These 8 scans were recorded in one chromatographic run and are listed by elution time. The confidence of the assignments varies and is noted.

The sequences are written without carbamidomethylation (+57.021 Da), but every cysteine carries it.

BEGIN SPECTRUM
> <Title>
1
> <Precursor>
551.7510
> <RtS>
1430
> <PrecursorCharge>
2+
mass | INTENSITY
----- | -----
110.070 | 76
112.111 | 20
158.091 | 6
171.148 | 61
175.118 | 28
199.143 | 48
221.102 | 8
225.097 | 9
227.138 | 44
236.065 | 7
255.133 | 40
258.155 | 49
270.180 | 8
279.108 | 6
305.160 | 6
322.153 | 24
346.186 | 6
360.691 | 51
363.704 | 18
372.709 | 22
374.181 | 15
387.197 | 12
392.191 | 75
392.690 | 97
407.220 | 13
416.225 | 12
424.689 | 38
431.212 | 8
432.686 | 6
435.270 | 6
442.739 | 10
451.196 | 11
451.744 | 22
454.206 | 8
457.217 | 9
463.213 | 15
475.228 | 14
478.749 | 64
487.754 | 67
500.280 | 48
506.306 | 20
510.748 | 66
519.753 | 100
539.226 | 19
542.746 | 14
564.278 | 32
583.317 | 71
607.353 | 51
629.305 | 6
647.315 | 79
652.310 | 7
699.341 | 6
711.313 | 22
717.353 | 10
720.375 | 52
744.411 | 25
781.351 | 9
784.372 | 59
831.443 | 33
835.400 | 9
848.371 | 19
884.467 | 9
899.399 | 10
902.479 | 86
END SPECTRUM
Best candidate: no reliable match

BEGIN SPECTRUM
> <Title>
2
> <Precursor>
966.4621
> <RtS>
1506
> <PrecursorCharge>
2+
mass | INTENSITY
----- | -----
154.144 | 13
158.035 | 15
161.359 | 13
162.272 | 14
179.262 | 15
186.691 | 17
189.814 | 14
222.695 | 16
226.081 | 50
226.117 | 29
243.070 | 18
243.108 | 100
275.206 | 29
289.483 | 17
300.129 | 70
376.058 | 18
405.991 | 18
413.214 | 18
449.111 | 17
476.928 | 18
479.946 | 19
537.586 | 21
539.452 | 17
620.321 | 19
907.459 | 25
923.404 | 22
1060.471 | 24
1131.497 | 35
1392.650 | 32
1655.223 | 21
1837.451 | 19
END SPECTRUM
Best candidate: NQGLQFIAHCE(me)ETDKK [0.70] or NQGLQFIAHCEE(me)TDKK [0.20]
Fragment annotation (top candidate):
| m/z | ion |
|---|---|
| 275.206 | y2 |
| 620.321 | y5 |
| 923.404 | y7 |
| 1060.471 | y8 |
| 1131.497 | y9 |
| 243.108 | b2 |
| 300.129 | b3 |
| 413.214 | b4 |
| 226.081 | b2-NH3 |

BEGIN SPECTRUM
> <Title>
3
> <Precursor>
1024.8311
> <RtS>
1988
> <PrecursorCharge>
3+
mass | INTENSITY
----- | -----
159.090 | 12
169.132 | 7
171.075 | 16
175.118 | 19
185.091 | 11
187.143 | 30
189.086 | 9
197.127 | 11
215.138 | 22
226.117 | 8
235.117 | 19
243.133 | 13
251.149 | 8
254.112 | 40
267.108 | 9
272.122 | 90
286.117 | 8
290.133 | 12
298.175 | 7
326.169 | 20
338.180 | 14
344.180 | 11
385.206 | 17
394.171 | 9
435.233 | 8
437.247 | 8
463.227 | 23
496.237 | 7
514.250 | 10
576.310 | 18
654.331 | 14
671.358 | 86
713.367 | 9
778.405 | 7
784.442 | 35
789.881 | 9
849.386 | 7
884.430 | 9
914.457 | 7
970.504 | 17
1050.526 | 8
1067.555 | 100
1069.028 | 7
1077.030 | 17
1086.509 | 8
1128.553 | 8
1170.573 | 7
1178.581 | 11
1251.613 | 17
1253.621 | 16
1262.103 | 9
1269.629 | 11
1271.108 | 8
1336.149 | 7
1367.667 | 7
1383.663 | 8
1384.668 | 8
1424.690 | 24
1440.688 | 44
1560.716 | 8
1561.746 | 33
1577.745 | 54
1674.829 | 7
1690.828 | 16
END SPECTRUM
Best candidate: unknown

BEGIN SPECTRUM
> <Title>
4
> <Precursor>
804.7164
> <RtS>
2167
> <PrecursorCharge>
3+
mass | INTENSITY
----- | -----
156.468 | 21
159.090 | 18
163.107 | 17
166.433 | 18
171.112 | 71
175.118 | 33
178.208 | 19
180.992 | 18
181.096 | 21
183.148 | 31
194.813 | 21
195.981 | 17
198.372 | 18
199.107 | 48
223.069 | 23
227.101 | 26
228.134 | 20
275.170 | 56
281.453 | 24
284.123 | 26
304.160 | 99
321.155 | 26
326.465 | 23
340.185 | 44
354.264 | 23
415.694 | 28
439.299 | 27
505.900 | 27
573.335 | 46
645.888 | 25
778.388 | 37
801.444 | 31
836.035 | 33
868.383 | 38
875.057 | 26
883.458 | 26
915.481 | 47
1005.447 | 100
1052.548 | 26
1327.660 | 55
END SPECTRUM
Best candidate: TPEGDM(ox)PIEVFGAHNLN(deam)NLAGAK [0.80] or TPEGDM(ox)PIEVFGAHNLNN(deam)LAGAK [0.05]
Fragment annotation (top candidate):
| m/z | ion |
|---|---|
| 275.170 | y3 |
| 573.335 | y6 |
| 801.444 | y8 |
| 915.481 | y9 |
| 1052.548 | y10 |
| 1327.660 | y13 |
| 778.388 | y15(2+) |
| 883.458 | y17(2+) |
| 199.107 | b2 |
| 181.096 | b2-H2O |
| 171.112 | a2 |
| 284.123 | int PEG |
| 340.185 | int PIE |

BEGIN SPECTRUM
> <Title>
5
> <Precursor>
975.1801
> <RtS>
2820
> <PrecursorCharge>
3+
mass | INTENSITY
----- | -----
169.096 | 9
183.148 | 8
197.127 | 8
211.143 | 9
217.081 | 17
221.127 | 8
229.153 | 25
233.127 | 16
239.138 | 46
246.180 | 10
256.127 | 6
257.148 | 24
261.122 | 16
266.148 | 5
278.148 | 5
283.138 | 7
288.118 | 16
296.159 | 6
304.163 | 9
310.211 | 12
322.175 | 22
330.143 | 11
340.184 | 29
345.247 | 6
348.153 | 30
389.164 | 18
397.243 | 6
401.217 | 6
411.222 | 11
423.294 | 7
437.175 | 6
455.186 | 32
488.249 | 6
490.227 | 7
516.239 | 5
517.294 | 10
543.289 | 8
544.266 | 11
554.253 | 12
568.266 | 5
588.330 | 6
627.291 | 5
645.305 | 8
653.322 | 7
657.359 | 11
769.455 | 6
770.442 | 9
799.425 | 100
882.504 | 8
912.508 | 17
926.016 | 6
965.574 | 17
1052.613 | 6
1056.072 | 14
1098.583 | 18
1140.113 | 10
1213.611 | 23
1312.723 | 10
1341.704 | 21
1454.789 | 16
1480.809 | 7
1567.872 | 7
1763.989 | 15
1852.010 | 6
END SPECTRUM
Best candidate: (ac)-ITTADTPAPYSPVLLKDWLPNAGDVVK [0.90]
Error: -6.6 ppm; Share of listed intensity explained: 81%
Fragment annotation:
| m/z | ion |
|---|---|
| 246.180 | y2 |
| 345.247 | y3 |
| 517.294 | y5 |
| 588.330 | y6 |
| 799.425 | y8 |
| 912.508 | y9 |
| 1098.583 | y10 |
| 1213.611 | y11 |
| 1341.704 | y12 |
| 1454.789 | y13 |
| 1567.872 | y14 |
| 1763.989 | y16 |
| 882.504 | y16(2+) |
| 926.016 | y17(2+) |
| 1056.072 | y19(2+) |
| 1140.113 | y21(2+) |
| 257.148 | b2 |
| 645.305 | b6 |
| 239.138 | b2-H2O |
| 340.184 | b3-H2O |
| 411.222 | b4-H2O |
| 627.291 | b6-H2O |
| 229.153 | a2 |
| 169.096 | int PA |
| 183.148 | int LP-CO |
| 197.127 | int PV |
| 211.143 | int LP |
| 217.081 | int DT |
| 233.127 | int PY-CO |
| 261.122 | int PY |
| 266.148 | int PAP |
| 283.138 | int PNA |
| 288.118 | int TAD |
| 310.211 | int PVL |
| 330.143 | int PYS-H2O |
| 348.153 | int PYS |
| 389.164 | int TTAD |
| 397.243 | int SPVL |
| 423.294 | int PVLL |
| 455.186 | int PNAGD |
| 516.239 | int PAPYS |
| 543.289 | int LKDW |
| 554.253 | int PNAGDV |
| 657.359 | int PYSPVL |

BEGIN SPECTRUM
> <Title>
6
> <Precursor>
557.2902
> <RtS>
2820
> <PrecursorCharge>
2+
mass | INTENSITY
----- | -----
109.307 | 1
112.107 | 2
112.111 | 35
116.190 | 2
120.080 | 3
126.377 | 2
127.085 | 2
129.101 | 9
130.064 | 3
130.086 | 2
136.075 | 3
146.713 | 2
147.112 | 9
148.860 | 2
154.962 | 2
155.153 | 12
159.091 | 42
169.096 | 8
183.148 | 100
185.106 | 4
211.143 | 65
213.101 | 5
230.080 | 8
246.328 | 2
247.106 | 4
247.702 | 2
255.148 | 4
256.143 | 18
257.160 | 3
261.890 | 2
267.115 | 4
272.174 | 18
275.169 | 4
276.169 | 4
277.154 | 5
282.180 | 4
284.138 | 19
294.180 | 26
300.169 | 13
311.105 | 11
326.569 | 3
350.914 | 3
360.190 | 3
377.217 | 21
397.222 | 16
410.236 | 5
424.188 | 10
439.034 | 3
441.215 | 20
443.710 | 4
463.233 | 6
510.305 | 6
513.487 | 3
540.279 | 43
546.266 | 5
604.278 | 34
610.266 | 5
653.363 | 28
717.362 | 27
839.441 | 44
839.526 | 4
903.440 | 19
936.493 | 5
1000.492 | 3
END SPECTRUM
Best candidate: (+26)-LAWIYM(ox)FK [0.85]
Error: -6.3 ppm; Share of listed intensity explained: 80%
Fragment annotation:
| m/z | ion |
|---|---|
| 147.112 | y1 |
| 294.180 | y2 |
| 441.215 | y3 |
| 604.278 | y4 |
| 717.362 | y5 |
| 903.440 | y6 |
| 211.143 | b2 |
| 397.222 | b3 |
| 510.305 | b4 |
| 129.101 | y1-H2O |
| 130.086 | y1-NH3 |
| 276.169 | y2-H2O |
| 277.154 | y2-NH3 |
| 377.217 | y3-CH4SO |
| 424.188 | y3-NH3 |
| 540.279 | y4-CH4SO |
| 653.363 | y5-CH4SO |
| 839.441 | y6-CH4SO |
| 443.710 | y6-NH3(2+) |
| 112.111 | a1 |
| 183.148 | a2 |
| 272.174 | int WI-CO |
| 300.169 | int WI |
| 311.105 | int YM(ox) |
| 463.233 | int WIY |
| 610.266 | int WIYM(ox) |
| 120.080 | F immonium |
| 136.075 | Y immonium |
| 159.091 | W immonium |

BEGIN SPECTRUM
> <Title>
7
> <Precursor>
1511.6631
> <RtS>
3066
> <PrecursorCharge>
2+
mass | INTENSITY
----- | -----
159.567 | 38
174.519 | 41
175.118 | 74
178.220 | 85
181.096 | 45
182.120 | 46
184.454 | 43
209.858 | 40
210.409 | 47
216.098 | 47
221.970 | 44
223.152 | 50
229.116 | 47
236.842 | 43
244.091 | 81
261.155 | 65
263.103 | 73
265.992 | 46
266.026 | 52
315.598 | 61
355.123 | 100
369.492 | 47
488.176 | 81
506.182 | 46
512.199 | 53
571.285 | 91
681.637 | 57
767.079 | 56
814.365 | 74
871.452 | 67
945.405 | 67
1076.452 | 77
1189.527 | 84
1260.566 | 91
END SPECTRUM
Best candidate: VEQDFDEIAEGNIDWAIMMQDFYNK with an M+1 precursor [0.90]
Share of listed intensity explained: 31%
Fragment annotation:
| m/z | ion |
|---|---|
| 261.155 | y2 |
| 571.285 | y4 |
| 814.365 | y6 |
| 945.405 | y7 |
| 1076.452 | y8 |
| 1189.527 | y9 |
| 1260.566 | y10 |
| 229.116 | b2 |
| 506.182 | int QDFD |

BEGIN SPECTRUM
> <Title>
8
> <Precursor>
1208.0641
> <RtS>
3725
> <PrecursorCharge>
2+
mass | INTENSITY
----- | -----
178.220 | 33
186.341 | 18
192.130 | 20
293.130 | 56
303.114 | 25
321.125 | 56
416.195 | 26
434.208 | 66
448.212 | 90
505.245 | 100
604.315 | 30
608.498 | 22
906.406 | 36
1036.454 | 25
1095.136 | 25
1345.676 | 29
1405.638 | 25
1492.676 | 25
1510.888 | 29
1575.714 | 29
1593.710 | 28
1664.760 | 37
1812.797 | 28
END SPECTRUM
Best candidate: (ac)-MFLAVFATSLQEETLEDGSER [0.85]
Error: -7.2 ppm; Share of listed intensity explained: 73%
Fragment annotation:
| m/z | ion |
|---|---|
| 448.212 | y4 |
| 906.406 | y8 |
| 1405.638 | y12 |
| 1492.676 | y13 |
| 1593.710 | y14 |
| 1664.760 | y15 |
| 321.125 | b2 |
| 434.208 | b3 |
| 505.245 | b4 |
| 604.315 | b5 |
| 1575.714 | y14-H2O |
| 303.114 | b2-H2O |
| 416.195 | b3-H2O |
| 293.130 | a2 |

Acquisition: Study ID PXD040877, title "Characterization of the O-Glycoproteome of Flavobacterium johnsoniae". This one is from Flavobacterium johnsoniae UW101. Digest: trypsin. Source instrument: Orbitrap Fusion Lumos.